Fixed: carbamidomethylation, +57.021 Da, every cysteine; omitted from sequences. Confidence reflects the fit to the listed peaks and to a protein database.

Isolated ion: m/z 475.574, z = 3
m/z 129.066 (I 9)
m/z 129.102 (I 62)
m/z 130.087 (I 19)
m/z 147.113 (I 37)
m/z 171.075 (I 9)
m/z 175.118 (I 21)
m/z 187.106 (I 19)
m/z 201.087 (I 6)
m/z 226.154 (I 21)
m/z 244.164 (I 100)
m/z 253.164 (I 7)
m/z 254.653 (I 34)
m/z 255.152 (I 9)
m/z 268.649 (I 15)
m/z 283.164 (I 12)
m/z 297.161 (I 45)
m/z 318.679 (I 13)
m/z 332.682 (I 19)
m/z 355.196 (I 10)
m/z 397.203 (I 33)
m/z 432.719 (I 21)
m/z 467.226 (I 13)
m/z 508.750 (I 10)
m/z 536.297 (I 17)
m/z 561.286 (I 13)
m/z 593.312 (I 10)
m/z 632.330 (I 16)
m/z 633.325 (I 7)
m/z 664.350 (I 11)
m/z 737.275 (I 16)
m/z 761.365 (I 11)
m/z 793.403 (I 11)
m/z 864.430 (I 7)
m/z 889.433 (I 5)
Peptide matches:
  LREHGAEASTEPK [99%]
PTMs: none
Theoretical neutral mass: 1423.7056 Da
Protein's organism: Rattus norvegicus
Residues the ladder does not order: L1-H4, S9-T10
Fragment assignments: y1 = 147.113, y2 = 244.164, y3^2+ = 187.106, y5 = 561.286, y6 = 632.330, y7 = 761.365, y9 = 889.433, b4 = 536.297, b4^2+ = 268.649, b5 = 593.312, b5^2+ = 297.161, b6 = 664.350, b6^2+ = 332.682, b7 = 793.403, b7^2+ = 397.203, b8 = 864.430, b8^2+ = 432.719, y1-H2O = 129.102, y1-NH3 = 130.087, y2-H2O = 226.154, y3-H2O = 355.196, b2-NH3 = 253.164, b9-H2O^2+ = 467.226, internal-GA = 129.066, internal-AE = 201.087

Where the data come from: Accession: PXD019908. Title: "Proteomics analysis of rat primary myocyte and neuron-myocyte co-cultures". The sample originates from Rattus norvegicus. Digest: trypsin. Instrument for these spectra: Q Exactive.